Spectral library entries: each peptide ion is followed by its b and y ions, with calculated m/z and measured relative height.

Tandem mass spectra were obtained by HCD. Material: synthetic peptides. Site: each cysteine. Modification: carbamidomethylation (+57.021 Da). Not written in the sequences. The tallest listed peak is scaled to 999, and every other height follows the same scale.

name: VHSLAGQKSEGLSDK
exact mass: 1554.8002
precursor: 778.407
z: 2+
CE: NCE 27
m/z,Abund,assignment
1319.68,999,y13
1119.56,500,y11
1048.53,500,y10
728.87,749,y14++
705.35,500,b14++
660.34,999,y13++
508.29,500,b5
324.17,250,b3
237.13,999,b2

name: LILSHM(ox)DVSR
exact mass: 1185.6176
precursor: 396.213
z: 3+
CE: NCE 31
m/z,Abund,assignment
960.46,28,y8
847.37,183,y7
760.34,155,y6
623.28,520,y5
537.27,98,y9++
480.73,478,y8++
476.25,535,y4
424.19,774,y7++
380.67,999,y6++
361.22,408,y3
262.15,141,y2
227.18,295,b2
175.12,169,y1

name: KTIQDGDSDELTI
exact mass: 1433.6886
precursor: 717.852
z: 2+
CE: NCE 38
m/z,Abund,assignment
1202.55,60,b11
1089.47,400,b10
960.43,430,b9
845.40,70,b8
758.37,200,b7
643.34,30,b6
586.32,200,b5
471.29,90,b4
343.23,70,b3
233.15,999,y2
230.15,80,b2
132.10,300,y1

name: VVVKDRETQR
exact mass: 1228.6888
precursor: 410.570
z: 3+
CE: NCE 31
m/z,Abund,assignment
565.82,410,y9++
516.28,999,y8++
466.75,220,y7++
404.23,10,y3
402.70,50,y6++
345.19,80,y5++
199.14,90,b2
175.12,40,y1

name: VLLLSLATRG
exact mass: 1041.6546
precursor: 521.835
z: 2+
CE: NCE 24
m/z,Abund,assignment
943.59,60,y9
830.51,819,y8
717.43,659,y7
710.48,20,b7
639.44,40,b6
604.34,999,y6
526.36,70,b5
517.31,260,y5
484.32,100,b9++
472.30,40,y9++
439.33,180,b4
415.76,160,y8++
404.23,310,y4
359.22,10,y7++
333.19,110,y3
326.24,659,b3
232.14,30,y2
213.16,899,b2

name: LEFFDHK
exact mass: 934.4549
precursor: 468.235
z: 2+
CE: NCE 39
m/z,Abund,assignment
822.38,120,y6
693.34,350,y5
546.27,290,y4
399.20,420,y3
284.17,999,y2
273.64,20,y4++
243.13,599,b2
147.11,509,y1

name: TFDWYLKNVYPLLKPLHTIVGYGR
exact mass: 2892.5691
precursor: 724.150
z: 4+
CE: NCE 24
m/z,Abund,assignment
1330.65,69,b10
1167.58,138,b9
1112.62,34,y10
1068.51,34,b8
882.49,138,y22+++
864.00,103,y15++
782.47,999,y14++
782.12,103,y20+++
765.43,34,y7
744.07,69,b18+++
733.95,69,y13++
710.39,34,b17+++
677.40,69,y12++
665.83,34,b10++
664.38,69,y6
620.86,34,y11++
584.30,103,b9++
576.34,69,y15+++
551.29,138,y5
534.76,34,b8++
521.98,207,y14+++
452.23,69,y4
364.15,34,b3
249.12,69,b2

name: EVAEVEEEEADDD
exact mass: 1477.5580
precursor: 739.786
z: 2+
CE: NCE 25
m/z,Abund,assignment
1044.44,330,b9
915.39,599,b8
786.35,340,b7
657.31,519,b6
564.18,180,y5
528.27,440,b5
435.14,230,y4
429.20,500,b4
364.10,290,y3
300.16,200,b3
249.07,999,y2
134.04,300,y1